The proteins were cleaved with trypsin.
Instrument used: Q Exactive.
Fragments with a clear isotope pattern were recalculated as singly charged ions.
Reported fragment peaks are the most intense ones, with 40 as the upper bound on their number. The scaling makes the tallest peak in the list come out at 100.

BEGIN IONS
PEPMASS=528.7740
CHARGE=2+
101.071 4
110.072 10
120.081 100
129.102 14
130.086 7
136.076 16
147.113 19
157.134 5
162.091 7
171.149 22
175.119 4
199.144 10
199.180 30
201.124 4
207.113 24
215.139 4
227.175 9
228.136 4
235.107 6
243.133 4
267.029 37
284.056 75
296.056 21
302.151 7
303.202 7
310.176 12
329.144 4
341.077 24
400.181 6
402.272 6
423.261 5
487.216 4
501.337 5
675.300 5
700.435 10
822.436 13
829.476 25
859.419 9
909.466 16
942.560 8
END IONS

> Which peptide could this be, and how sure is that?
#1 FSGDNIIYK | confident

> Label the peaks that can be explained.
120.08 (immonium F), 207.11 (a2), 147.11 (y1), 136.08 (immonium Y), 909.47 (y8), 129.10 (y1-H2O), 822.44 (y7), 310.18 (y2), 130.09 (y1-NH3), 400.18 (internal-GDNI), 235.11 (b2), 423.26 (y3)

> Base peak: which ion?
The ion observed at m/z 120.081 is immonium F. It represents the immonium ion of phenylalanine.

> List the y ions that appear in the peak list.
y1, y2, y3, y7 and y8.

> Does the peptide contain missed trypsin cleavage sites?
No missed sites.